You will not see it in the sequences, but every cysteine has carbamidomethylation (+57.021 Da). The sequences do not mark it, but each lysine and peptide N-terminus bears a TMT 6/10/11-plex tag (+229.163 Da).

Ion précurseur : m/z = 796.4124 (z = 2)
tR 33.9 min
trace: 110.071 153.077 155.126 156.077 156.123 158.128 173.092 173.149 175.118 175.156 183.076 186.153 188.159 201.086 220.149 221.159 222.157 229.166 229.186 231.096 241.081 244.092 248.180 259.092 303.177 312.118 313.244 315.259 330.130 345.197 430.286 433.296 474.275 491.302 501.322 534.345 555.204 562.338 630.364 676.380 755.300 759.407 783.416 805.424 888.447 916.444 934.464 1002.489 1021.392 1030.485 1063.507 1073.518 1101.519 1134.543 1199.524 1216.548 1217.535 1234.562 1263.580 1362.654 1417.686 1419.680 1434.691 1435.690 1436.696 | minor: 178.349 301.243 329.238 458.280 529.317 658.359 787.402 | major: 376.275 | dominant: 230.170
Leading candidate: VEAEEENADK
Certainty: 99%
PTMs: only the fixed ones; Elemental formula: C61[13C]8H112N14[15N]2O26; Calculated mass: 1590.8143 Da; Intensity explained: 79%; Bonds covered: 9 of 9; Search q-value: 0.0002
Marked peaks:
m/z 376.28: y1
m/z 491.30: y2
m/z 562.34: y3
m/z 676.38: y4
m/z 805.42: y5
m/z 934.46: y6
m/z 1063.51: y7
m/z 1134.54: y8
m/z 1263.58: y9
m/z 329.24: b1
m/z 458.28: b2
m/z 529.32: b3
m/z 658.36: b4
m/z 787.40: b5
m/z 916.44: b6
m/z 1030.49: b7
m/z 1101.52: b8
m/z 1216.55: b9
m/z 474.28: y2-NH3
m/z 1199.52: b9-NH3
m/z 301.24: a1
m/z 430.29: a2
m/z 501.32: a3
m/z 630.36: a4
m/z 759.41: a5
m/z 888.45: a6
m/z 1002.49: a7
m/z 173.09: int. EA-CO
m/z 183.08: int. EA-H2O
m/z 201.09: int. EA
m/z 231.10: int. EE-CO
m/z 241.08: int. EE-H2O
m/z 244.09: int. EN
m/z 259.09: int. EE
m/z 312.12: int. EAE-H2O
m/z 330.13: int. EAE
m/z 230.17: whole tag

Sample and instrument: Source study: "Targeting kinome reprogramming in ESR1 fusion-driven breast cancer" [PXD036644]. The study covers Homo sapiens and Mus musculus. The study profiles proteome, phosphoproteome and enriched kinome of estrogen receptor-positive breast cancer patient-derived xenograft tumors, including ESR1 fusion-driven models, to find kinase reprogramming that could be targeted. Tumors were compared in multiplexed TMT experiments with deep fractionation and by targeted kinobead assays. Sample details: material: patient-derived xenograft tumor; clinical group: ER-positive breast cancer; fraction: 04. Proteins were digested with trypsin. Mass spectrometer LTQ Orbitrap, fragmentation HCD.